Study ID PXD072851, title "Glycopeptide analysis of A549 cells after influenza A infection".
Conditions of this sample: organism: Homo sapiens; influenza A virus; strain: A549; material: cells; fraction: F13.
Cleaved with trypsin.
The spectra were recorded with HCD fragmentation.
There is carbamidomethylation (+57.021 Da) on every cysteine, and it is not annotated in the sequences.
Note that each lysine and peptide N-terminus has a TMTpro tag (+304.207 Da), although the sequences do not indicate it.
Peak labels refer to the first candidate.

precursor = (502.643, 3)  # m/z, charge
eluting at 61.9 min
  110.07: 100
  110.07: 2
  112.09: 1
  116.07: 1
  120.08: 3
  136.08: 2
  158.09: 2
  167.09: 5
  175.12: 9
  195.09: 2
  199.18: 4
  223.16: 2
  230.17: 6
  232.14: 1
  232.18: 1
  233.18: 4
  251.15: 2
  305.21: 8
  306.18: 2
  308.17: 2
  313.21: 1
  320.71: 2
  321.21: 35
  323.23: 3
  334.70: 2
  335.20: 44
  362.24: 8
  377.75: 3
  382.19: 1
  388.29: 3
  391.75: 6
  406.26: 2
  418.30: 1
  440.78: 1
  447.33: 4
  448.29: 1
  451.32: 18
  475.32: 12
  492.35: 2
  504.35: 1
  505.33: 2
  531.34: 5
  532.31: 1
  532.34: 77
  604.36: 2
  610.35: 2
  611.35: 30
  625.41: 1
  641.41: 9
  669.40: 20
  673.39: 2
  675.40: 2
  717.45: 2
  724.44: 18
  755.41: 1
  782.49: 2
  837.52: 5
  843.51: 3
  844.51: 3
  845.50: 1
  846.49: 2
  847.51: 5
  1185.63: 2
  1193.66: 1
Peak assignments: 451.32 -> y1 | 611.35 -> y2 | 306.18 -> y2 2+ | 724.44 -> y3 | 837.52 -> y4 | 362.24 -> b1 | 475.32 -> b2 | 532.34 -> b3 | 669.40 -> b4 | 335.20 -> b4 2+ | 782.49 -> b5 | 391.75 -> b5 2+ | 448.29 -> b6 2+ | 447.33 -> a2 | 504.35 -> a3 | 641.41 -> a4 | 167.09 -> internal GH-CO | 195.09 -> internal GH | 223.16 -> internal HL-CO | 251.15 -> internal HL | 308.17 -> internal IGH | 110.07 -> imm H | 305.21 -> tag ion
Call: GIGHLLCK
ID confidence: 99%
PTMs: only the fixed ones | Chemical formula: C55[13C]14H118N14[15N]4O16S | Matched intensity: 74% | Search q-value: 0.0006 | Measured neutral mass: 1504.907 Da